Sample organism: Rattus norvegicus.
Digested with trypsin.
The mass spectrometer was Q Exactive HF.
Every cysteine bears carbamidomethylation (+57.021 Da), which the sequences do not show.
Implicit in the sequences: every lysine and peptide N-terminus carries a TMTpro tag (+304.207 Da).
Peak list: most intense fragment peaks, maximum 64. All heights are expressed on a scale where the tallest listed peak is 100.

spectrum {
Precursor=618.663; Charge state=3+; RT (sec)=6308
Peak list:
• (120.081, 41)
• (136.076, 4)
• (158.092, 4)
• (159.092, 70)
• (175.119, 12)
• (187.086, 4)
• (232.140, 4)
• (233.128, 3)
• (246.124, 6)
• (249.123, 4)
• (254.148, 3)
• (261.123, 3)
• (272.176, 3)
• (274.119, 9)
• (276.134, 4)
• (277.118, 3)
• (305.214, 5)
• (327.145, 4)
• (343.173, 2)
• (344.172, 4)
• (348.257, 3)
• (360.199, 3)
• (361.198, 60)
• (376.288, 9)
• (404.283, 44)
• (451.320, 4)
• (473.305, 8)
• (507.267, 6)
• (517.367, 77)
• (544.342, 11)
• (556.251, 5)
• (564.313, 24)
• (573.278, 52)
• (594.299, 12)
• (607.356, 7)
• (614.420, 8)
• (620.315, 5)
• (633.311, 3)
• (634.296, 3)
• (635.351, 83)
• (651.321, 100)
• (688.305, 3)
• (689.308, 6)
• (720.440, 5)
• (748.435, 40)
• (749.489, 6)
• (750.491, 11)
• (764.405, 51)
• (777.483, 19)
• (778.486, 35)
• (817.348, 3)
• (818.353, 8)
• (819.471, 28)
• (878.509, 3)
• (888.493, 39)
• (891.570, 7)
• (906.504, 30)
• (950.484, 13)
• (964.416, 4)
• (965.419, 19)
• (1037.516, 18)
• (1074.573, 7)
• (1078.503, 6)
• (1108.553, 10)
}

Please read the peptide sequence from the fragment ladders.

From precursor m/z 618.663 and charge 3+, the neutral mass comes to 1852.967 Da.

y ladder (C-terminus first), start = water + proton (19.018):
y1 175.119: +156.101 = R
y2 361.198: +186.079 = W
y4 573.278: +212.080 = a mass that would fit D + P
y5 688.305: +115.027 = D
y6 817.348: +129.043 = E
y7 964.416: +147.068 = F
Taking the last y ion from MH+ leaves 889.56 = a gap that this step does not resolve

b series | from N-terminus | start H+ (1.007):
b1 404.283: +403.276 = V with the terminal +304.21
b2 517.367: +113.084 = L/I
b3 614.420: +97.053 = P
b4 777.483: +163.063 = Y

Joining the ladders at b 777.483 and y 964.416: 113.08 = L/I

Reading, N- to C-terminus: VLPYLFED{212.080}WR (unresolved stretches are given as masses). Each L may be isoleucine.

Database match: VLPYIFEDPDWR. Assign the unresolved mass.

Gap 212.080 -> PD (212.080)
The whole peptide comes to 1852.968 Da, against 1852.967 measured.

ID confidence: confident, 99%
Annotated peaks: 120.08 immonium F | 136.08 immonium Y | 158.09 y1-NH3 | 159.09 immonium W | 175.12 y1 | 305.21 whole tag | 344.17 y2-NH3 | 361.20 y2 | 376.29 a1 | 404.28 b1 | 517.37 b2 | 556.25 y4-NH3 | 573.28 y4 | 614.42 b3 | 688.31 y5 | 749.49 a4 | 777.48 b4 | 817.35 y6 | 964.42 y7